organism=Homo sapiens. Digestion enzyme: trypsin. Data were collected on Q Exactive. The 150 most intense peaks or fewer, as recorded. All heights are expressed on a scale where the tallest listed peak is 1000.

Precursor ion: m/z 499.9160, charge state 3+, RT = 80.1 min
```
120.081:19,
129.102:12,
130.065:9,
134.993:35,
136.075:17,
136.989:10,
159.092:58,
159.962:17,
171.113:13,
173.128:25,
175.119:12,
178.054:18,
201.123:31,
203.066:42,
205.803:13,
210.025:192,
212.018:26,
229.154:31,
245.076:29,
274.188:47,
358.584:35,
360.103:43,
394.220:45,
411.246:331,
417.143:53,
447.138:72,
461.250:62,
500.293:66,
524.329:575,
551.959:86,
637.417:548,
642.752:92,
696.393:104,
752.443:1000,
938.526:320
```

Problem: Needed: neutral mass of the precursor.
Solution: 1496.726 Da; that is (m/z − 1.00728) times 3.

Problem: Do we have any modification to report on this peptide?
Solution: No, none to report.

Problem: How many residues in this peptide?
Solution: Residues: 12.

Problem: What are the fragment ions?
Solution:
imm W 159.092
a_2 173.128
b_2 201.123
internal-SD 203.066
internal-DE 245.076
y_2 274.188
internal-DED 360.103
y_3-NH3 394.220
y_3 411.246
internal-DWD 417.143
internal-SDED 447.138
y_7-NH3²⁺ 461.250
y_4 524.329
y_5 637.417
y_6 752.443
y_7 938.526

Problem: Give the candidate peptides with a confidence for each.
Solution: ISDEDWDIIHRV (99%)

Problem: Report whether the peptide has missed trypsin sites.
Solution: Uncut after R11; total 1.

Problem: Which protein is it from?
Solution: Peroxisomal multifunctional enzyme type 2 (HSD17B4, P51659), residues 111 to 122.